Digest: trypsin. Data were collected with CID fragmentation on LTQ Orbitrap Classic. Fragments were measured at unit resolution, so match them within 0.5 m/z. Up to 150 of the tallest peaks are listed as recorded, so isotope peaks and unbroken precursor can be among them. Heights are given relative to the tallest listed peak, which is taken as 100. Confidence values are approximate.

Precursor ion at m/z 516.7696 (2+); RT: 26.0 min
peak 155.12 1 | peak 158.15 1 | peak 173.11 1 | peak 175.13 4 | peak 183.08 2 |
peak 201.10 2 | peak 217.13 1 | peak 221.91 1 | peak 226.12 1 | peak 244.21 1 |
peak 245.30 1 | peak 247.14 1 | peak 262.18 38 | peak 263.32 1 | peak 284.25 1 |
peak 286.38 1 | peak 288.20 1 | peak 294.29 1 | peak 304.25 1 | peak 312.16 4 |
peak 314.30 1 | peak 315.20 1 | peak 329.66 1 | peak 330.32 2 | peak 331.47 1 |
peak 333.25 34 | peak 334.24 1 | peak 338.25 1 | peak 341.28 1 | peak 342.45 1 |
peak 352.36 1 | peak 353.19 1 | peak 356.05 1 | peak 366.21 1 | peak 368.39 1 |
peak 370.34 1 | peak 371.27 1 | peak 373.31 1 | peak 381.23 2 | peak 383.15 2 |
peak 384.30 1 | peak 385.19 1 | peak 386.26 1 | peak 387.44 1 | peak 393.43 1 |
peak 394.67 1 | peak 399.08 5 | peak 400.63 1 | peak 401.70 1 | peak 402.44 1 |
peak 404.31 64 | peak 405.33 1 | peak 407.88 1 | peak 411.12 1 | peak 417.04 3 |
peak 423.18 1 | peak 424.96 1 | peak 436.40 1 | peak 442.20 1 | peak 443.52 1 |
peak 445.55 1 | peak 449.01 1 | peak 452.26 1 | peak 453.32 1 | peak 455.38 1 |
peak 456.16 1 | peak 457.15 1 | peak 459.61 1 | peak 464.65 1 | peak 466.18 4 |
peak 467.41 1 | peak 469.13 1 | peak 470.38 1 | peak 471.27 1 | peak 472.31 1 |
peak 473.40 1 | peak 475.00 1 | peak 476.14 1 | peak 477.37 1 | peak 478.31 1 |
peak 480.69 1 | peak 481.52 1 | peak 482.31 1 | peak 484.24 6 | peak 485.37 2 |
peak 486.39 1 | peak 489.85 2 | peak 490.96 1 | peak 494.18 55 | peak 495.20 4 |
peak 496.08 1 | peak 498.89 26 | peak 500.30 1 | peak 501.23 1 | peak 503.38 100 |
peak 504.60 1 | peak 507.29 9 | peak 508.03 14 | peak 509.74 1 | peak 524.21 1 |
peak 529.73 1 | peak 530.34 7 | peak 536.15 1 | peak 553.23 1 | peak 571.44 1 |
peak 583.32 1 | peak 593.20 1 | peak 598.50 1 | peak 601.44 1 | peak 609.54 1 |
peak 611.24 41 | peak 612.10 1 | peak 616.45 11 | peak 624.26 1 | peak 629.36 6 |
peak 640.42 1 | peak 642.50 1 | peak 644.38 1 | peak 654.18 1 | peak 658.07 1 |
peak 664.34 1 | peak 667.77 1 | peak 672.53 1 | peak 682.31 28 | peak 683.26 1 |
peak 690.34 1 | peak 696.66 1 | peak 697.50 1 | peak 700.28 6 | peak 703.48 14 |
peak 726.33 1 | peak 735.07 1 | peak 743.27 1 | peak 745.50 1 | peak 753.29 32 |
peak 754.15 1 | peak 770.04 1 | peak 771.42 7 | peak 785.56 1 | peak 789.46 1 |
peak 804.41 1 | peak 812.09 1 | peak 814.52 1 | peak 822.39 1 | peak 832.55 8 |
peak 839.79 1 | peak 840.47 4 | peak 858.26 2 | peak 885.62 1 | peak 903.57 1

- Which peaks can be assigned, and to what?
  503.38	y5
404.31	y4
262.18	y2
333.25	y3
682.31	b7-18
703.48	y7
508.03	precursor-18^2
616.45	y6
832.55	y8
771.42	b8
530.34	b5
629.36	b6
700.28	b7
399.08	b4-18
312.16	b3-18
840.47	b9-18
175.13	y1
201.10	b2
683.26	b7-18 M+1
405.33	y4 M+1

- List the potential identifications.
  - EAESIVAASR - confident

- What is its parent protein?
  V-type ATP synthase subunit E (K0H07_15640, A0AAW4ZD09), residues 45 to 54 (shared; other genes: 2).

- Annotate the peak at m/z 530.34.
  The peak at m/z 530.34 belongs to b5, i.e. the first 5 residues (EAESI), charge 1+.